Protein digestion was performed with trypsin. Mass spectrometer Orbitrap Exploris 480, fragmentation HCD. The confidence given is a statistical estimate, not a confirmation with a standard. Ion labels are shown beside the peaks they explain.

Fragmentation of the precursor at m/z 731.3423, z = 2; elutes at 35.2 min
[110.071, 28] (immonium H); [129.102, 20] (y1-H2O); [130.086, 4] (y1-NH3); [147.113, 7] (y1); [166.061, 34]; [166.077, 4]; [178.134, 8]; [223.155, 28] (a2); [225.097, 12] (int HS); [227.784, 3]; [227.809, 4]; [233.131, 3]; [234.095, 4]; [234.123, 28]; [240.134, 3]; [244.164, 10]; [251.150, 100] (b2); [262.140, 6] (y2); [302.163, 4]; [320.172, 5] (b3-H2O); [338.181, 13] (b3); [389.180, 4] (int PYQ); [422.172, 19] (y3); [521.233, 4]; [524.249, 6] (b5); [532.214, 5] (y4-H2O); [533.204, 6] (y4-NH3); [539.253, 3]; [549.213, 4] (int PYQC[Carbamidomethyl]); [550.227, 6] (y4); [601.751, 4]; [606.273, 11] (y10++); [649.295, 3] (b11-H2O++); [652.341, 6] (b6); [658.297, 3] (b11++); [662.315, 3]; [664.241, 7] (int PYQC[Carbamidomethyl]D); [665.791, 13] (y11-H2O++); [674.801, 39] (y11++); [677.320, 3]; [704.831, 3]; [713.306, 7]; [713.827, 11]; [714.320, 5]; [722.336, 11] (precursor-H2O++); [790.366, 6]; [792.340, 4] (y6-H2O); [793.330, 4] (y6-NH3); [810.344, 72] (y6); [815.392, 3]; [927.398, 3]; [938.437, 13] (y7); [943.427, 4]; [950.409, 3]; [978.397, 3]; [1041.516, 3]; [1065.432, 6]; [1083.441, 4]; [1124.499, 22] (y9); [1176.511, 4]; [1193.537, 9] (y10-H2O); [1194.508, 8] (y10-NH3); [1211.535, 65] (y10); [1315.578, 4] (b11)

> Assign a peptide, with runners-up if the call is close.
LHSGEKPYQC[Carbamidomethyl]DK (almost certain)

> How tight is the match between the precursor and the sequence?
Computed m/z 731.3432, giving -1.2 ppm error.

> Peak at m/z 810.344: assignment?
The peak at m/z 810.344 belongs to y6, i.e. the last 6 residues (PYQCDK), charge 1+.

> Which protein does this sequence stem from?
Zinc finger E-box-binding homeobox 1 (Zeb1, Q64318), residues 931 to 942; it is shared, with other genes numbering 1.